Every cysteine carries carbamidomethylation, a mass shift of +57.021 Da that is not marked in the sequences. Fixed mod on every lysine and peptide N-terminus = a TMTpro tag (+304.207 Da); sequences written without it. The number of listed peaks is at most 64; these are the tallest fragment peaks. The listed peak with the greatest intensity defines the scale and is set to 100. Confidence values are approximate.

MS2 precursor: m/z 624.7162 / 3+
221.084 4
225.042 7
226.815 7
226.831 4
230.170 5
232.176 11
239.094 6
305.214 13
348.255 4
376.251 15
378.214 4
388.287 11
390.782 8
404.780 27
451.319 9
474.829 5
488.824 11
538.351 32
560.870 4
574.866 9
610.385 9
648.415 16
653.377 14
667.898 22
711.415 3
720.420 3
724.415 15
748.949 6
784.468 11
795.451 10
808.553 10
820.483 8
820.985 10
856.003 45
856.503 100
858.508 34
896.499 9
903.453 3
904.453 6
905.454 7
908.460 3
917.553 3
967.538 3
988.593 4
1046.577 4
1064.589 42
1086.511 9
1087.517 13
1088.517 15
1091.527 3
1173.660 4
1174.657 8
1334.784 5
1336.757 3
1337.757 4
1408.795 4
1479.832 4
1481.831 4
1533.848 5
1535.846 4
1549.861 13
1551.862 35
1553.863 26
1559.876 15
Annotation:
451.319: y1 +K
538.351: y2 +S
653.377: y3 +D
724.415: y4 +A
795.451: y5 +A
896.499: y6 +T
967.538: y7 +A
1064.589: y8 +P
748.949: y9^2 +K
376.251: b1 +A
808.553: b2 +K
404.780: b2^2
488.824: b4^2 +PA
574.866: b6^2 +TA
610.385: b7^2 +A
1334.784: b8 +D
667.898: b8^2
711.415: b9^2 +S
1046.577: y8-H2O
348.255: a1
305.214: intact tag
Assignment: AKPATAADSK, 0.99
Molecular formula: C64[13C]21H145N15[15N]6O24
Calculated monoisotopic mass: 1871.1298 Da
Matched intensity: 36%
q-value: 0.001
Measured neutral mass: 1871.127 Da
Peptide ends: one end was not made by the enzyme
Residues the ladder does not order: none

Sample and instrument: The digestion used trypsin. Instrument of acquisition: Orbitrap Fusion Lumos.